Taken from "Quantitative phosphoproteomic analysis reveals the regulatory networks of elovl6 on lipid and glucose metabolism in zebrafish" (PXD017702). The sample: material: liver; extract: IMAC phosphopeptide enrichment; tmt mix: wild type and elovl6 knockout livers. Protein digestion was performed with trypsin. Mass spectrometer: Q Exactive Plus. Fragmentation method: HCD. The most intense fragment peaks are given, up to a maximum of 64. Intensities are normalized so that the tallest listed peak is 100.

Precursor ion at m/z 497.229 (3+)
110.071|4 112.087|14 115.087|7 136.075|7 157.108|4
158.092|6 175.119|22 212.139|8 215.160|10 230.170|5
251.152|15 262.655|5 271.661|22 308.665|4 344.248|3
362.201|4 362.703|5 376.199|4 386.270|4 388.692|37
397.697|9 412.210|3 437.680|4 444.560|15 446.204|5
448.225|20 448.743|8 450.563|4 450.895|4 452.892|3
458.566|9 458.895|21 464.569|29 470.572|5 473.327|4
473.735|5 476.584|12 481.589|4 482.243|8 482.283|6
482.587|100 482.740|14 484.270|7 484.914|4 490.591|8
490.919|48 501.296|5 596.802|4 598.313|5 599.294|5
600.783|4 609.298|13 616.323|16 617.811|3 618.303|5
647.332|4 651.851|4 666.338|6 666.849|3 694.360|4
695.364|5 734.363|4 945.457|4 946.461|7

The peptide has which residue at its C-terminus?
Arginine, written R.

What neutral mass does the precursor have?
From (m/z − 1.00728) × 3 we get 1488.665 Da.

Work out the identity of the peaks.
175.119 [y1], 437.680 [y7^2], 386.270 [b1], 501.296 [b2], 251.152 [b2^2], 616.323 [b3], 308.665 [b3^2], 157.108 [y1-H2O], 158.092 [y1-NH3], 388.692 [y7-H3PO4^2], 446.204 [y8-H3PO4^2], 484.270 [b2-NH3], 598.313 [b3-H2O], 599.294 [b3-NH3], 609.298 [b9-H3PO4^2], 464.569 [parent-H3PO4^3], 112.087 [imm(R-NH3)], 230.170 [whole tag]

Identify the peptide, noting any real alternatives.
[TMT6plex]-RDDFRGS[Phospho]GDR (0.99)

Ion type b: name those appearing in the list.
b1, b2 and b3.

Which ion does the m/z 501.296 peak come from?
For m/z 501.296, the assignment is b2: the first 2 residues (RD), charge 1+.

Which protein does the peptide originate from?
Eukaryotic translation initiation factor 4B (eif4ba, A0A0R4IMF6), residues 292 to 301.